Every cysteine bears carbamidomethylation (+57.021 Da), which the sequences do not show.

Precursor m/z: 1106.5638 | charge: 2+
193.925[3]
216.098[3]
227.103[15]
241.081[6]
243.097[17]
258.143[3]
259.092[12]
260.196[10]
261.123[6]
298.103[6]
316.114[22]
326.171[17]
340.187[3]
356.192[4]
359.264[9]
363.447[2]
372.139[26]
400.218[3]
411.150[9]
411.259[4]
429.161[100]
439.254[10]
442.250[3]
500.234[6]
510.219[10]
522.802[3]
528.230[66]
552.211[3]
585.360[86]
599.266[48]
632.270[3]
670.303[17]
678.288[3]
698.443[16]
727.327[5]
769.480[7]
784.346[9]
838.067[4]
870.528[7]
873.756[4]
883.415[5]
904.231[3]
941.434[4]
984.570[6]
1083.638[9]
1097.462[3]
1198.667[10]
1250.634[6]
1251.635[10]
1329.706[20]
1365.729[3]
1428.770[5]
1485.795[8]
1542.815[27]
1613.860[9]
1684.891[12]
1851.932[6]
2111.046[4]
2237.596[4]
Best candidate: [Acetyl]-AEEGVAAGGVMDVNTALPEVLK (99%)
Mods: acetylation on the N-terminus | Cleavages seen: 18 of 21 | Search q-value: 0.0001 | From protein: 40S ribosomal protein S12 (RPS12, A0A671VYI1) | Residues: 2-23 | Order not shown by the fragments: A1-E2, P18-E19, L21-K22
Fragment ions: 216.098 [int. NT], 227.103 [int. PE], 241.081 [int. EE-H2O], 243.097 [b2], 259.092 [int. EE], 260.196 [y2], 298.103 [int. EEG-H2O], 316.114 [int. EEG], 326.171 [int. PEV], 340.187 [int. LPE], 359.264 [y3], 372.139 [b3], 400.218 [int. NTAL], 411.150 [b4-H2O], 429.161 [b4], 439.254 [int. LPEV], 500.234 [a5], 510.219 [b5-H2O], 528.230 [b5], 585.360 [y5], 599.266 [b6], 670.303 [b7], 698.443 [y6], 727.327 [b8], 769.480 [y7], 784.346 [b9], 870.528 [y8], 883.415 [b10], 984.570 [y9], 1083.638 [y10], 1198.667 [y11], 1329.706 [y12], 1428.770 [y13], 1485.795 [y14], 1542.815 [y15], 1613.860 [y16], 1684.891 [y17]

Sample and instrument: In terms of species, the sample is from Sparus aurata. Sample conditions: material: liver; trial: net handling; time: 45 days. Proteins were digested with trypsin. Measured on Q Exactive.